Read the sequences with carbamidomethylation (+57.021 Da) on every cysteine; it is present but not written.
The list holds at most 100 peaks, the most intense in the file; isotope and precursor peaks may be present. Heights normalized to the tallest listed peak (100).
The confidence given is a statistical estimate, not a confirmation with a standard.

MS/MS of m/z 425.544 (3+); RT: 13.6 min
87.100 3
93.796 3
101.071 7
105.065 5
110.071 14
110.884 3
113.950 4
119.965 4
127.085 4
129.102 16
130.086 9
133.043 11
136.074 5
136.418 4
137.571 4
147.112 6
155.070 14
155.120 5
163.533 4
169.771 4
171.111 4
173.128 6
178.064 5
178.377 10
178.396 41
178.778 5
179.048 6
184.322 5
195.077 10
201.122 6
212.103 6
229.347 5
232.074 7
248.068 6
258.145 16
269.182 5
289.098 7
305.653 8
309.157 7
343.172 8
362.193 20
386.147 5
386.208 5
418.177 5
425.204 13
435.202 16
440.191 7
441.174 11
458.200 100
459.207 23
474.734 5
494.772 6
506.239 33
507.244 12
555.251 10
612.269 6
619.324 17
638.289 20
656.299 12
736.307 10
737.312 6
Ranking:
1) RGEDPTIACQK	99%
Molecular formula: C51H87N17O19S; Protein's organism: Homo sapiens; Order taken from the database: R1-E3, C9-Q10
Annotated peaks: 101.071: immonium Q | 129.102: y1-H2O | 130.086: y1-NH3 | 133.043: immonium C(cam) | 147.112: y1 | 232.074: internal AC | 258.145: y2-NH3 | 289.098: internal CQ | 343.172: b3 | 418.177: y3-NH3 | 435.202: y3 | 440.191: b4-H2O | 441.174: b4-NH3 | 458.200: b4 | 459.207: b4 isotope | 506.239: y4 | 507.244: y4 isotope | 555.251: b5 | 619.324: y5 | 638.289: b6-H2O | 656.299: b6

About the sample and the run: The sample was prepared from Homo sapiens. The sample: material: facial skin (microdermabrasion sample). The protein sample was treated with trypsin for digestion. Acquired on Orbitrap Fusion Lumos with HCD.